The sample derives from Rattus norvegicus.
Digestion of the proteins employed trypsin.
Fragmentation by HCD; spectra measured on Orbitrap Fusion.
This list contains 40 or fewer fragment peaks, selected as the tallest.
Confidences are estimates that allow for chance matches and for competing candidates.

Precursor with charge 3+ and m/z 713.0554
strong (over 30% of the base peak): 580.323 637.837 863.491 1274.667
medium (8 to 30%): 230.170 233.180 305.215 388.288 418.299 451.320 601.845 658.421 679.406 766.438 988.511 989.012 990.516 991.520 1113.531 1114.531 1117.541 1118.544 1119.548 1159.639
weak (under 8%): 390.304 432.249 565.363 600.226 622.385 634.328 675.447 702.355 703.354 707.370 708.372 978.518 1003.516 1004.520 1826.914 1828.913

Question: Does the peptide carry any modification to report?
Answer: Yes. What should be reported: a TMTpro tag on the N-terminus and a TMTpro tag on K15.

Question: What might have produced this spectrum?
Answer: (tmtpro)-ITRPGNTDDPSGGNK(tmtpro)
Conf.: firm, 99%

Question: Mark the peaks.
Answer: intact tag = 305.215; a1 = 390.304; b1 = 418.299; y6++ = 432.249; y1 = 451.320; y2 = 565.363; b8++ = 580.323; internal-PGNTDD = 600.226; y3 = 622.385; b9++ = 637.837; b3-NH3 = 658.421; b3 = 675.447; y4 = 679.406; y5 = 766.438; y6 = 863.491; y7 = 978.518; b8 = 1159.639; b9 = 1274.667